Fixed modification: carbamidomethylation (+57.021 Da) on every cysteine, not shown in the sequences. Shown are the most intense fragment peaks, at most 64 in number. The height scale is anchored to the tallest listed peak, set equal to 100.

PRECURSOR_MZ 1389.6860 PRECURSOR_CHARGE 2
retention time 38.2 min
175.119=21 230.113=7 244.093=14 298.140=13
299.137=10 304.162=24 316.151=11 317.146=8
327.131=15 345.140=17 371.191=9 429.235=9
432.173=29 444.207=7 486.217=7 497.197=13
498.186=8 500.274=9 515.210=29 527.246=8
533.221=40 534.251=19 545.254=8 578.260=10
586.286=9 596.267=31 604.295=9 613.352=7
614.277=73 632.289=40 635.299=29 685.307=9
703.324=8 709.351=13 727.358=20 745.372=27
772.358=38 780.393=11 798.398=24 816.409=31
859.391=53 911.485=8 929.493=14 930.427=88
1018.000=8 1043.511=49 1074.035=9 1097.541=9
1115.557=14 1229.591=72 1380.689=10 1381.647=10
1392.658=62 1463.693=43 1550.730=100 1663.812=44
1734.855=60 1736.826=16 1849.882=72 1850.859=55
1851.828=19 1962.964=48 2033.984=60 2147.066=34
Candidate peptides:
1. STQDTVIALDALSAYWIASHTTEER	high
PTMs: none; Calculated monoisotopic mass: 2777.3508 Da; Mass error: +2.4 ppm; Explained intensity: 85%; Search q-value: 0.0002; Measured neutral mass: 2777.357 Da; Order not fixed by the main ion series: S1-Q3, T22-E23
Identified fragments: 1550.73 -> y13, 930.43 -> y8, 614.28 -> b6-H2O, 1229.59 -> y10, 1849.88 -> y16, 1392.66 -> y11, 2033.98 -> y18, 1734.86 -> y15, 859.39 -> y7, 1043.51 -> y9, 1962.96 -> y17, 1663.81 -> y14, 1463.69 -> y12, 632.29 -> b6, 533.22 -> b5, 772.36 -> y6, 2147.07 -> y19, 816.41 -> b8, 515.21 -> b5-H2O, 635.30 -> y5, 432.17 -> b4, 745.37 -> b7, 798.40 -> b8-H2O, 304.16 -> y2, 175.12 -> y1, 727.36 -> b7-H2O, 534.25 -> y4, 345.14 -> internal TQD, 327.13 -> internal TQD-H2O, 244.09 -> internal QD, 1115.56 -> b11, 929.49 -> b9, 298.14 -> internal DTV-H2O, 316.15 -> internal DTV, 299.14 -> b3-H2O, 1380.69 -> prec-H2O++, 1097.54 -> b11-H2O, 1074.04 -> y19++, 604.30 -> a6, 371.19 -> internal ALDA, 429.24 -> internal DTVI, 911.49 -> b9-H2O, 317.15 -> b3, 444.21 -> internal QDTV, 230.11 -> internal TQ

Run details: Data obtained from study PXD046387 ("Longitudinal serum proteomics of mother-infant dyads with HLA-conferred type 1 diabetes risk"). Origin (species): Homo sapiens. Serum proteomes were profiled longitudinally in mother-infant dyads with HLA-conferred type 1 diabetes susceptibility, where infants were weaned to extensively hydrolyzed or regular infant formula. Maternal samples were taken in pregnancy, at delivery and postpartum, and infant samples from cord blood onward, to study feeding effects, dyad correlations and perinatal and age-related changes. Conditions of this sample: material: serum; clinical group: HLA-conferred type 1 diabetes risk; time: time of delivery. Peptides were generated by digestion with trypsin. The instrument was Q Exactive HF, and the fragmentation method was HCD.